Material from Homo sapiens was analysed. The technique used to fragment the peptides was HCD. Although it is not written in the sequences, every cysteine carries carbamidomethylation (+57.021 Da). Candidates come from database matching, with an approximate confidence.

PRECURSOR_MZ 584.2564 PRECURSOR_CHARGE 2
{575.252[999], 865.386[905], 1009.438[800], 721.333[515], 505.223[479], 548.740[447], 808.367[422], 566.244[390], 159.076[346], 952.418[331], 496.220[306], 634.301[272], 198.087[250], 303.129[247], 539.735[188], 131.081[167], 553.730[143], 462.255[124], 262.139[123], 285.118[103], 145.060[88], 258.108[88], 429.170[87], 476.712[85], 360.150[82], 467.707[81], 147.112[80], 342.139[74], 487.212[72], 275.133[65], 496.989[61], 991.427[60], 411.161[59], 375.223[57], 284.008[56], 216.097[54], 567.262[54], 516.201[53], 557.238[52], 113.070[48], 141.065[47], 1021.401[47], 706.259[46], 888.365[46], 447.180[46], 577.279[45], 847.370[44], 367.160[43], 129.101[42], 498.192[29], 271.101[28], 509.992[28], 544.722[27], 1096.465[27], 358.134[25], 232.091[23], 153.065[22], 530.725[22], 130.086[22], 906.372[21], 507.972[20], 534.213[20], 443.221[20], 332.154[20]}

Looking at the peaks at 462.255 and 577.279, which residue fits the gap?
The residue matching the gap of 115.024 is aspartate (D), residue mass 115.027.

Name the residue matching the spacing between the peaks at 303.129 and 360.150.
Gap 57.021: glycine (G), residue mass 57.021.

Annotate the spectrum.
575.25 precursor-18(2+) | 865.39 y9 | 1009.44 y11 | 721.33 y7 | 505.22 y11(2+) | 548.74 y12(2+) | 808.37 y8 | 159.08 b2 | 952.42 y10 | 496.22 y11-18(2+) | 634.30 y6 | 198.09 b3-18 | 303.13 b4 | 539.74 y12-18(2+) | 131.08 a2 | 462.26 y4 | 262.14 y2 | 285.12 b4-18 | 145.06 internal-SG | 429.17 b6-18 | 476.71 y10(2+) | 360.15 b5 | 467.71 y10-18(2+) | 147.11 y1 | 342.14 b5-18 | 275.13 a4 | 991.43 y11-18 | 375.22 y3 | 216.10 b3 | 516.20 b7-18 | 141.07 b2-18 | 1021.40 b12 | 706.26 b9 | 888.37 b11-18 | 447.18 b6 | 577.28 y5 | 847.37 y9-18 | 129.10 y1-18 | 1096.47 y12 | 232.09 internal-SGS | 130.09 y1-17 | 906.37 b11 | 534.21 b7 | 332.15 a5

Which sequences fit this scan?
ASGSGSSGDSLDK (0.99)